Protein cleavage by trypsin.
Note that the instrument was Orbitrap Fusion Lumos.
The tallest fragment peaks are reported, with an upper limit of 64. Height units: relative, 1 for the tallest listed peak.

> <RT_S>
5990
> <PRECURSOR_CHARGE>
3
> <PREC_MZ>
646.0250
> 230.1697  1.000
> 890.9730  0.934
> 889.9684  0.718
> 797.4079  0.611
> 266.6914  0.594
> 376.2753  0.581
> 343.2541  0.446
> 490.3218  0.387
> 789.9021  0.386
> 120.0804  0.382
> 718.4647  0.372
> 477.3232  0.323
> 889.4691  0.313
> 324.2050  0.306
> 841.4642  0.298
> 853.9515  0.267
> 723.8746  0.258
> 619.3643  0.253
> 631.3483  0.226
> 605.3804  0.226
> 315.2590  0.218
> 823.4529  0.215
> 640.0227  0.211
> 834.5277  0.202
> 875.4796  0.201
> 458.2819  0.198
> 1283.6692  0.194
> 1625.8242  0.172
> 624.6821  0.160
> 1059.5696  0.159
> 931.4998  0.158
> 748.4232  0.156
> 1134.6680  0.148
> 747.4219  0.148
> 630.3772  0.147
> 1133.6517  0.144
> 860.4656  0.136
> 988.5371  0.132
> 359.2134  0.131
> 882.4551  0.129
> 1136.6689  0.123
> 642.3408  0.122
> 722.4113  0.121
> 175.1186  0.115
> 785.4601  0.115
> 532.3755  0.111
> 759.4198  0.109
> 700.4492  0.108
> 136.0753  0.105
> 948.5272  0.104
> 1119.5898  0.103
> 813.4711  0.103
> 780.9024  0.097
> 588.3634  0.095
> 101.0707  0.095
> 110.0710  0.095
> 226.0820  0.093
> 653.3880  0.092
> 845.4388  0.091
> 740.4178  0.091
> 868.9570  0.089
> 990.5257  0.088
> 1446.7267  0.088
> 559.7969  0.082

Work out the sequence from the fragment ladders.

Precursor record: m/z 646.0250 | charge 3+ | neutral mass 1935.053 Da.

Take water plus a proton (19.018) as the start and read the y series from the C-terminus:
y1 376.2753: +357.2575 = K(+229.16)
y2 532.3755: +156.1002 = R
y ion 948.5272: +416.1517 = an unread stretch
y ion 1283.6692: +335.1420 = an unread stretch
From: last y ion; to: whole peptide (MH+); difference: 652.39 = an unread stretch

Starting from a proton (1.007), the b series reads from the N-terminus:
b1 343.2541: +342.2468 = L/I with the terminal +229.16
b2 490.3218: +147.0677 = F
b3 653.3880: +163.0662 = Y
b4 740.4178: +87.0298 = S
b5 841.4642: +101.0464 = T
b6 988.5371: +147.0729 = F
b7 1059.5696: +71.0325 = A

Between the cleavages of b 1059.5696 and y 532.3755, by the precursor mass: 345.12 = an unread stretch

These steps get as far as [TMT6plex]-LFYSTFA<gap 345.12>RK[TMT6plex], leaving the gaps open. I and L are not distinguished.

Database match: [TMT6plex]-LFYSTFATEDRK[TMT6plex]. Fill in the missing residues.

Gap 345.12 -> TED (345.117)
Its calculated mass is 1935.051 Da, and the precursor gives 1935.053.

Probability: 99%
Labelled peaks:
- 376.2753: y1 +K[TMT6plex]
- 532.3755: y2 +R
- 266.6914: y2^2+
- 324.2050: y3^2+ +D
- 948.5272: y6 +ATE
- 1283.6692: y9 +STF
- 642.3408: y9^2+
- 723.8746: y10^2+ +Y
- 797.4079: y11^2+ +F
- 343.2541: b1 +[TMT6plex]-L
- 490.3218: b2 +F
- 653.3880: b3 +Y
- 740.4178: b4 +S
- 841.4642: b5 +T
- 988.5371: b6 +F
- 1059.5696: b7 +A
- 780.9024: b11^2+
- 630.3772: y3-NH3
- 759.4198: y4-NH3
- 860.4656: y5-NH3
- 931.4998: y6-NH3
- 722.4113: b4-H2O
- 823.4529: b5-H2O
- 315.2590: a1
- 813.4711: a5
- 640.0227: p-H2O^3+
- 120.0804: imm(F)
- 136.0753: imm(Y)
- 230.1697: whole tag
Probably mixed in: [TMT6plex]-FLEQQNQVLQTK[TMT6plex], charge 3, m/z 645.38; its peaks: y2 477.3232, y3 605.3804, b3 619.3643, y4 718.4647, b4 747.4219, b5 875.4796